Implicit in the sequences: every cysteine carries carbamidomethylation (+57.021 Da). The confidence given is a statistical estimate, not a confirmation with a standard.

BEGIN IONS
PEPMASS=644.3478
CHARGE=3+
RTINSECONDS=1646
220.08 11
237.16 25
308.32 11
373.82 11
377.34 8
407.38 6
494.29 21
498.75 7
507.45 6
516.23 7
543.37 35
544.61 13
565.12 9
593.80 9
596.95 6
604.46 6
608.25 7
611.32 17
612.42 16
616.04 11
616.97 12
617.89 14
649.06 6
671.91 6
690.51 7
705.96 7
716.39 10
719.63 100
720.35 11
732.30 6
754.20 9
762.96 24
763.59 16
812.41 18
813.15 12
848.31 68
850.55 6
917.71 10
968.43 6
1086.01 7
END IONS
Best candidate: VHAVSPPGTPAGESKEIVR [90%]
Mass error: -2.9 ppm
Explained intensity: 59%
Bonds covered: 8 of 18
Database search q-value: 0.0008
From protein: 14 kDa phosphohistidine phosphatase (PHPT1, P59083)
Position in protein: 28-46
Protein's organism: Sus scrofa
Order not shown by the fragments: V1-H2, P6-G8, P10-A11, G12-K15, E16-R19
Peak annotations: 719.63 y14++, 848.31 y17++, 543.37 y10++, 237.16 b2, 762.96 y15++, 494.29 b5, 812.41 y16++, 308.32 b3, 917.71 y8, 593.80 y11++, 754.20 y15-H2O++, 498.75 b11-H2O++, 516.23 y4, 407.38 b4

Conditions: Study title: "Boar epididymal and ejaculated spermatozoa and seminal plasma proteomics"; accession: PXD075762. Derived from Sus scrofa domesticus. Experimental condition: strain: Pietrain; material: epididymal spermatozoa; health: mature fertile; fraction: gel band 18; extract: SDS extraction, SDS-PAGE in-gel tryptic digest. The proteins were cleaved with trypsin. Recorded with CID fragmentation (instrument: LTQ Orbitrap Velos). Expect fragment mass errors of up to 0.5 m/z.